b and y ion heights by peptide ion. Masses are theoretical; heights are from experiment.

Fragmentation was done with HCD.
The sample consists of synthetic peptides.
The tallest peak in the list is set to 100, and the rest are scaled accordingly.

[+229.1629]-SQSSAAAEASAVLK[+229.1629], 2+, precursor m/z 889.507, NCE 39
317.202 41 b1
376.276 100 y1
445.261 37 b2
489.360 65 y2
532.293 25 b3
588.428 25 y3
619.325 35 b4
659.465 17 y4
690.362 44 b5
746.497 17 y5
761.399 50 b6
817.534 19 y6
832.436 31 b7
946.577 9 y7
961.479 30 b8
1017.614 10 y8
1032.516 16 b9
1088.651 8 y9
1119.548 13 b10
1159.688 5 y10
1190.585 13 b11
1246.720 3 y11
1289.653 10 b12
1333.752 3 y12
1402.738 4 b13
1461.811 1 y13

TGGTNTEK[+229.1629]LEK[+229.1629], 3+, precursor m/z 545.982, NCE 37
159.076 43 b2
216.098 39 b3
317.146 9 b4
376.276 61 y1
488.334 87 y4^2
505.318 66 y2
509.772 2 b8^2
552.855 82 y5^2
603.379 100 y6^2
618.402 53 y3
660.400 89 y7^2
710.924 27 y8^2
739.435 38 y9^2
767.946 29 y10^2

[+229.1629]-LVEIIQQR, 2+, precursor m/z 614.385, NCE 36
175.119 88 y1
303.178 11 y2
343.254 45 b1
431.236 9 y3
442.323 29 b2
544.320 9 y4
571.365 97 b3
657.404 28 y5
684.449 100 b4
786.447 30 y6
797.533 53 b5
885.515 57 y7
925.592 29 b6

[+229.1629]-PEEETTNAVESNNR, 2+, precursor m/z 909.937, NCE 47
175.119 100 y1
289.162 41 y2
327.223 6 b1
403.205 17 y3
456.266 70 b2
490.237 86 y4
553.265 4 y10^2
585.308 66 b3
619.279 10 y5
714.351 74 b4
718.348 7 y6
789.385 12 y7
815.398 36 b5
903.428 5 y8
916.446 23 b6
1004.476 5 y9
1030.489 43 b7
1101.526 15 b8
1105.523 9 y10

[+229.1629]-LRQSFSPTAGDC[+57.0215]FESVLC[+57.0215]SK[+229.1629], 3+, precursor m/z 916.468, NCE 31
312.173 5 y3^2
343.254 5 b1
368.715 4 y4^2
376.276 26 y1
431.261 4 b5^2
463.308 40 y2
474.777 8 b6^2
573.827 16 b8^2
609.346 12 b9^2
623.338 80 y3
637.856 7 b10^2
695.370 79 b11^2
736.422 100 y4
775.385 34 b12^2
835.491 27 y5
848.919 25 b13^2
861.514 7 b5
900.429 10 y14^2
913.441 80 b14^2
922.523 52 y6
943.945 4 y15^2
956.957 65 b15^2
1006.491 42 b16^2
1051.566 29 y7
1063.033 32 b17^2
1143.048 8 b18^2
1146.647 5 b8
1198.634 14 y8
1217.684 8 b9
1274.705 4 b10
1358.665 18 y9
1389.732 14 b11
1473.692 4 y10
1530.713 7 y11
1601.750 3 y12

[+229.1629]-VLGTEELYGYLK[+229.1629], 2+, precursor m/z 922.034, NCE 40
329.239 100 b1
376.276 76 y1
442.323 39 b2
489.360 36 y2
499.344 24 b3
600.392 20 b4
652.423 16 y3
709.445 41 y4
729.434 33 b5
858.477 68 b6
872.508 25 y5
971.561 32 b7
985.592 11 y6
1114.635 7 y7
1134.624 11 b8
1191.646 15 b9
1243.677 3 y8
1344.725 2 y9
1354.709 6 b10
1401.746 5 y10
1467.793 2 b11
1514.830 5 y11

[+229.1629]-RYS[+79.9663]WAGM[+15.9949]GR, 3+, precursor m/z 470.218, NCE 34
175.119 81 y1
193.639 100 b1^2
218.602 5 y4^2
232.140 54 y2
254.121 8 y5^2
275.171 34 b2^2
358.670 33 b3^2
386.271 23 b1
436.197 91 y4
487.228 15 b5^2
507.234 59 y5
515.739 19 b6^2
549.335 26 b2
589.257 5 b7^2
693.314 20 y6